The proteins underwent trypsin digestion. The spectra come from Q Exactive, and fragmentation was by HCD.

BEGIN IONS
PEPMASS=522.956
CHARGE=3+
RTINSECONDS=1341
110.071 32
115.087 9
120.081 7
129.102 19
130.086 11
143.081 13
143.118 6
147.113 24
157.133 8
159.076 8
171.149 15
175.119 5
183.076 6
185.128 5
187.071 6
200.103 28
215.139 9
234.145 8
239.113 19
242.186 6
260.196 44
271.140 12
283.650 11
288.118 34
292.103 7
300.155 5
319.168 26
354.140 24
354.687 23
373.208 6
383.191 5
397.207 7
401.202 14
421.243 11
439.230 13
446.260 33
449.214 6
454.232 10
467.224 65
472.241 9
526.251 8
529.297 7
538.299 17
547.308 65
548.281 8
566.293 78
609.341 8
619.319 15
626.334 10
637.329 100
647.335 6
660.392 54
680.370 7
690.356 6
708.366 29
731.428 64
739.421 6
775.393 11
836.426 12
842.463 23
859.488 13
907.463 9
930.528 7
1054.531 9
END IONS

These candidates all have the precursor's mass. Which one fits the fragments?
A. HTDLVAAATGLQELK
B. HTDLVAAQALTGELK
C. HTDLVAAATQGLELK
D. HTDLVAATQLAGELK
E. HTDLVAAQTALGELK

B fits best.

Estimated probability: 0.99
Identified fragments: 110.071 [immonium H]; 115.087 [internal AA-CO]; 129.102 [y1-H2O]; 130.086 [y1-NH3]; 143.081 [internal AA]; 147.113 [y1]; 157.133 [internal AL-CO]; 159.076 [internal TG]; 185.128 [internal AL]; 187.071 [internal GE]; 200.103 [internal AQ]; 215.139 [internal LT]; 239.113 [b2]; 242.186 [y2-H2O]; 260.196 [y2]; 271.140 [internal AAQ]; 283.650 [b5^2]; 288.118 [internal TGE]; 300.155 [internal GEL]; 319.168 [b6^2]; 354.140 [b3]; 354.687 [b7^2]; 401.202 [internal LTGE]; 421.243 [y8-H2O^2]; 439.230 [a4]; 446.260 [y4]; 449.214 [b4-H2O]; 454.232 [b9^2]; 467.224 [b4]; 529.297 [y5-H2O]; 538.299 [a5]; 547.308 [y5]; 548.281 [b5-H2O]; 566.293 [b5]; 619.319 [b6-H2O]; 637.329 [b6]; 660.392 [y6]; 680.370 [a7]; 690.356 [b7-H2O]; 708.366 [b7]; 731.428 [y7]; 836.426 [b8]; 842.463 [y8-NH3]; 859.488 [y8]; 907.463 [b9]; 930.528 [y9]